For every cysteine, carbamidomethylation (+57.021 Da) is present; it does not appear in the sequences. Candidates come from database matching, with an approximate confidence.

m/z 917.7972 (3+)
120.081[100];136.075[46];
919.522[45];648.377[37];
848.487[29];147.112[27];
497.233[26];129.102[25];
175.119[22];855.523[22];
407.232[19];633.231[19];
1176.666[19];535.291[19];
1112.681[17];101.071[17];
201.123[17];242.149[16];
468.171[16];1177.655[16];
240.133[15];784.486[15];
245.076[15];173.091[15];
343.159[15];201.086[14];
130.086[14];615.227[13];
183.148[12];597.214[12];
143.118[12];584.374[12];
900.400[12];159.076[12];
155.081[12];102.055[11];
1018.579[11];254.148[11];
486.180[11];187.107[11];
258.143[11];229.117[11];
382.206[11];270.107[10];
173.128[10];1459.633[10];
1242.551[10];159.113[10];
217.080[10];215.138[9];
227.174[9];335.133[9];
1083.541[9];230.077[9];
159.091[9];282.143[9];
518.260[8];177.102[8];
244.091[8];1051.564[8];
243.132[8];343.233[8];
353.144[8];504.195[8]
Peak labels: 147.112 is y1 +K; 407.232 is y3 +M(ox)L; 535.291 is y4 +Q; 648.377 is y5 +L; 848.487 is y7 +SI; 919.522 is y8 +A; 1018.579 is y9 +V; 1176.666 is y11 +GT; 201.086 is b2 +EA; 504.195 is b5 +STD; 633.231 is b6 +E; 900.400 is b9 +PGI; 1242.551 is b12 +NDL; 129.102 is y1-H2O; 130.086 is y1-NH3; 343.233 is y3-CH4SO; 518.260 is y4-NH3; 584.374 is y5-CH4SO; 784.486 is y7-CH4SO; 855.523 is y8-CH4SO; 1051.564 is y20-NH3++; 270.107 is b3-H2O; 486.180 is b5-H2O; 615.227 is b6-H2O; 1459.633 is b14-NH3; 102.055 is a1; 173.091 is a2; 155.081 is int(PG); 159.076 is int(AS); 159.113 is int(SV-CO); 173.128 is int(TV-CO); 187.107 is int(SV); 201.123 is int(TV); 217.080 is int(TD); 227.174 is int(IL); 229.117 is int(DL); 230.077 is int(ND); 240.133 is int(VGT-H2O); 242.149 is int(LQ); 245.076 is int(DE); 258.143 is int(VGT); 343.159 is int(IND); 382.206 is int(PGIN); 497.233 is int(PGIND); 101.071 is Q immonium; 120.081 is F immonium
Matches:
1. EASTDEPGINDLFSVGTVASILQM(ox)LK (prob. 99%)
Chemical formula: C119H195N29O43S
Mass error: +0.5 ppm
Explained intensity: 76%
Cleavages seen: 13 of 25
Stretches of unproven order: E1-A2, S3-D5, P7-I9, N10-L12, F13-V15, G16-T17, S20-I21, M24-L25

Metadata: Digestion enzyme: trypsin. Mass spectrometer: Q Exactive HF. Fragmentation method: HCD.